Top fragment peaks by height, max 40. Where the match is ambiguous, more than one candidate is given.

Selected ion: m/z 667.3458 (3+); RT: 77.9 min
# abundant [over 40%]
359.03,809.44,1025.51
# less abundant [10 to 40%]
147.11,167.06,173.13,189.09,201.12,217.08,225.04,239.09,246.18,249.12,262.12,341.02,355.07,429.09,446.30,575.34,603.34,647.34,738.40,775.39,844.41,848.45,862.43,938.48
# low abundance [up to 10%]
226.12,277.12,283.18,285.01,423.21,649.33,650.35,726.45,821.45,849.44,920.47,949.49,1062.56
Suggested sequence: FEKELQSISEAYESLVK (prob. 0.99)
Modifications: none
Chemical formula: C90H142N20O31
Mass error: +0.3 ppm
From protein: Angiomotin-like protein 1 (Amotl1, Q9D4H4)
Organism: Mus musculus
Observed mass: 1999.016 Da
Peak identities:
- 147.11: y1+
- 246.18: y2+
- 446.30: y4+
- 575.34: y5+
- 738.40: y6+
- 809.44: y7+
- 938.48: y8+
- 1025.51: y9+
- 277.12: b2+
- 647.34: b5+
- 775.39: b6+
- 862.43: b7+
- 920.47: y8-H2O+
- 844.41: b7-H2O+
- 423.21: b7-NH3++
- 249.12: a2+
- 173.13: internal SI-CO
- 201.12: internal SI

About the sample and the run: Sample source (organism): Mus musculus. Experimental condition: strain: NRAS-mutated mouse melanoma cells; material: cultured melanoma cells; medium: HAM F-12 with 10% fetal bovine serum; extract: anti-ARAF immunoprecipitation, on-bead tryptic digest. Proteolytic enzyme: trypsin. Instrument used: Q Exactive HF-X. Fragmentation used: HCD.